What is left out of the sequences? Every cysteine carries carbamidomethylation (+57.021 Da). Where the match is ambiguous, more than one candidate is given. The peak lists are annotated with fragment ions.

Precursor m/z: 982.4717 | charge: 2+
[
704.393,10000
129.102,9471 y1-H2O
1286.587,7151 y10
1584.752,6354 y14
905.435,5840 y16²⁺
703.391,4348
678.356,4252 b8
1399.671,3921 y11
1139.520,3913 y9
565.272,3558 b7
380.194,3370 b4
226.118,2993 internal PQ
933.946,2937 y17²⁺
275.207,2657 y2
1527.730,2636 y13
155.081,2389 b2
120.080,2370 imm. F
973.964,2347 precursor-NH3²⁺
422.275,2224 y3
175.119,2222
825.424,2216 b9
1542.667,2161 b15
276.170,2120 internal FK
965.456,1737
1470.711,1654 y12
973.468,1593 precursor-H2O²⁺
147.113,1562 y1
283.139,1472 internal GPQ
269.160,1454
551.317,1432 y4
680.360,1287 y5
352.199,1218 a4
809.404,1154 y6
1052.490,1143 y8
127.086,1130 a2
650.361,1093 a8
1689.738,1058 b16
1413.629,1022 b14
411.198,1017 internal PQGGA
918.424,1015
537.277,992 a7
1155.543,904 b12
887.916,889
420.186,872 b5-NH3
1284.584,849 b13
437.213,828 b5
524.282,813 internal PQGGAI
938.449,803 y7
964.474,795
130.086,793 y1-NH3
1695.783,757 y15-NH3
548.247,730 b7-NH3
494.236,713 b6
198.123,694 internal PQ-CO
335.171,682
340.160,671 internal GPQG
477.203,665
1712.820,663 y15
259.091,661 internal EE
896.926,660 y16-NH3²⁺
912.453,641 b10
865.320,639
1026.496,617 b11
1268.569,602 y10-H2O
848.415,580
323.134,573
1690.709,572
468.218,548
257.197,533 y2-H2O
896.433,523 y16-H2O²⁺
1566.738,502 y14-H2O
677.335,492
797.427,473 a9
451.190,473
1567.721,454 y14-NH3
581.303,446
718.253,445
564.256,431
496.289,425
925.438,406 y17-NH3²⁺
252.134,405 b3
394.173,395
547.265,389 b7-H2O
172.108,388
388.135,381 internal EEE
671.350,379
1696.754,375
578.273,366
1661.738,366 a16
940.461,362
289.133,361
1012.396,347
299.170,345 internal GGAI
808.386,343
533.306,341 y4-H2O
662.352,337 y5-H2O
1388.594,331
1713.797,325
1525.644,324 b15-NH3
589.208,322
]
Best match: PGPQGGAIFSNEEEEFKK
Confidence in the match: confident, 99%
Could also be: n/a
Mods: none | Error: -1.8 ppm | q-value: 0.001

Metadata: Conditions of this sample: organism: Metallosphaera javensis; material: whole cells; treatment: none (host monoculture). Digestion was done with trypsin. How were the spectra acquired? On Orbitrap Exploris 480, using HCD.